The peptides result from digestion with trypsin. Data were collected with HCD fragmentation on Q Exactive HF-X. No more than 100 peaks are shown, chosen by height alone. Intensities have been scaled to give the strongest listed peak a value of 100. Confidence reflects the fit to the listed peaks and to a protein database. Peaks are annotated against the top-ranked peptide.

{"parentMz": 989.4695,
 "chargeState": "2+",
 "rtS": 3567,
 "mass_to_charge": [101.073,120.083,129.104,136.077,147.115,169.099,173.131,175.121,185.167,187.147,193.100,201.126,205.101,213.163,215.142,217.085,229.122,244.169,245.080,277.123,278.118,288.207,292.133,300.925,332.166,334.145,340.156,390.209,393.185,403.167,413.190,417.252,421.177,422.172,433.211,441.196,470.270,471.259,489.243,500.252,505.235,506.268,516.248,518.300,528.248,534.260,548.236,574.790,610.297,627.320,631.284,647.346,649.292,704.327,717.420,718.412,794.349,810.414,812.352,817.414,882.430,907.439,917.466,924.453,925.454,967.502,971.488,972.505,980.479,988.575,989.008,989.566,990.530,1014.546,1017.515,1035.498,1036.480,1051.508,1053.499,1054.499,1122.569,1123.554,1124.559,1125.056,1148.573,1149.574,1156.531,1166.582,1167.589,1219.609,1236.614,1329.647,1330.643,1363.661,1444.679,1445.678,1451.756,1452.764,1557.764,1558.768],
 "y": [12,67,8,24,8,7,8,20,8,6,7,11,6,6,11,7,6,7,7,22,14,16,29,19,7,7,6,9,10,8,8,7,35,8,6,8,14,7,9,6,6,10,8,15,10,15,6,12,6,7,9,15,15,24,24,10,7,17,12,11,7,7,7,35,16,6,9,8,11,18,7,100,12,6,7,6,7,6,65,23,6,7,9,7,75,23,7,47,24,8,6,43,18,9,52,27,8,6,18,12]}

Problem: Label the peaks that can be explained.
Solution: 1148.573 = y9-H2O; 120.083 = F immonium; 1053.499 = y8; 1444.679 = y11; 1166.582 = y9; 1329.647 = y10; 421.177 = b4; 924.453 = y7; 292.133 = b3; 1445.678 = y11 M+1; 136.077 = Y immonium; 1167.589 = y9 M+1; 1149.574 = y9-H2O M+1; 1054.499 = y8 M+1; 277.123 = int FE; 175.121 = y1; 1330.643 = y10 M+1; 1557.764 = y12; 810.414 = y6; 288.207 = y2; 925.454 = y7 M+1; 518.300 = y4; 647.346 = y5; 649.292 = b6; 534.260 = b5; 278.118 = int NY; 1558.768 = y12 M+1; 574.790 = y9-H2O 2+; 812.352 = b7; 201.126 = int LD-CO; 506.268 = a5; 393.185 = a4; 390.209 = int FEL; 631.284 = b6-H2O; 403.167 = b4-H2O; 516.248 = b5-H2O; 417.252 = y3; 1036.480 = b9-H2O; 794.349 = b7-H2O; 334.145 = int GFE; 907.439 = b8-H2O; 505.235 = int FELD; 229.122 = int LD; 205.101 = int GF; 1035.498 = y8-H2O

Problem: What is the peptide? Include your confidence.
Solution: SGFELDYLENYETELR 99%

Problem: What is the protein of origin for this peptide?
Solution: Histidinol-phosphatase (hisJ, A0AB35FY73, Leuconostoc gelidum), residues 91 to 106 (not unique: other genes encoding it, 1).

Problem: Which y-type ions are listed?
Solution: y1, y2, y3, y4, y5, y6, y7, y8, y9, y10, y11 and y12.

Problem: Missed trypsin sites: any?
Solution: None were missed.